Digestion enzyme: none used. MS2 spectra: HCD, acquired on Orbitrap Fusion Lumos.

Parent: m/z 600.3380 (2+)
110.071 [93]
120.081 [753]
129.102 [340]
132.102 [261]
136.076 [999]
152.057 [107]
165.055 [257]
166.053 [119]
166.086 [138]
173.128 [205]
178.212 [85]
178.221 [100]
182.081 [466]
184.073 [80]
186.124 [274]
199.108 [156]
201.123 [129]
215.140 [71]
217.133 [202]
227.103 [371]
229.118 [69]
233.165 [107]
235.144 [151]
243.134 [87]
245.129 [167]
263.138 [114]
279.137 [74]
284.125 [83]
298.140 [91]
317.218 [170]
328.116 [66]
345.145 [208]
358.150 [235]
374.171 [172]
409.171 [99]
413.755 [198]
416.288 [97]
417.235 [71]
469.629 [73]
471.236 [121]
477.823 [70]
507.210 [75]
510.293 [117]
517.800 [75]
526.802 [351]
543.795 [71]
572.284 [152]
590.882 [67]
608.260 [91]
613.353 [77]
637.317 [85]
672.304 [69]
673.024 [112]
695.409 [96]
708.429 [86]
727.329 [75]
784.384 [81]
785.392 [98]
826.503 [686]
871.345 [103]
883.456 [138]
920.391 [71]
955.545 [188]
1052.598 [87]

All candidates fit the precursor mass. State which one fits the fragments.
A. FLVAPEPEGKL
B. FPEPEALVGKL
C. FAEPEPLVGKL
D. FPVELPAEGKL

Chosen: B (FPEPEALVGKL). Match counts for b and y ions: 5 for A, 12 for B, 7 for C and 7 for D.

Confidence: 0.99
Peak annotations: 120.08 immonium F, 132.10 y1, 217.13 a2, 245.13 b2, 298.14 internal PEA, 317.22 y3, 374.17 b3, 413.76 y8++, 416.29 y4, 510.29 internal PEALV, 517.80 y10-H2O++, 526.80 y10++, 637.32 internal PEPEAL, 784.38 b7, 826.50 y8, 883.46 b8, 955.55 y9, 1052.60 y10